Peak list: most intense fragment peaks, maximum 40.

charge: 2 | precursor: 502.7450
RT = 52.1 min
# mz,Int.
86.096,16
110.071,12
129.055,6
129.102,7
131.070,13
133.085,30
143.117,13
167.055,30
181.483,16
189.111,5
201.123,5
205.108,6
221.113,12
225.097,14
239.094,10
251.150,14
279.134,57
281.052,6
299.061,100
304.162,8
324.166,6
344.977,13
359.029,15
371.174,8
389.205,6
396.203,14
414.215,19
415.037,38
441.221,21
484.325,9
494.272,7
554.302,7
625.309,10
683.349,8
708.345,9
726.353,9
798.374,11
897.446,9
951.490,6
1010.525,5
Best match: HLYPNTPY, 0.95
Mods: none
Monoisotopic mass: 1003.4763 Da
Share of listed intensity explained: 26%
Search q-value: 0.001
Protein: DNA repair nuclease/redox regulator APEX1 (APEX1, P27695)
Location: 255-262
Observed mass: 1003.475 Da
Residues the ladder does not order: H1-L2, P4-N5, P7-Y8
Explained peaks:
* 279.134 = y_2
* 251.150 = b_2
* 414.215 = b_3
* 625.309 = b_5
* 726.353 = b_6
* 396.203 = b_3-H2O
* 708.345 = b_6-H2O
* 86.096 = L/I immonium
* 110.071 = H immonium

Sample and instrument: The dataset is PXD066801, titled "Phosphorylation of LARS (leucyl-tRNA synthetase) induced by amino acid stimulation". In terms of species, the sample is from Homo sapiens. Experimental condition: strain: HEK293T; material: cells; genotype: overexpression of FLAG-tagged LARS; extract: anti-FLAG affinity purification, in-gel digest of LARS band. Proteolytic enzyme: trypsin. The data come from Orbitrap Eclipse.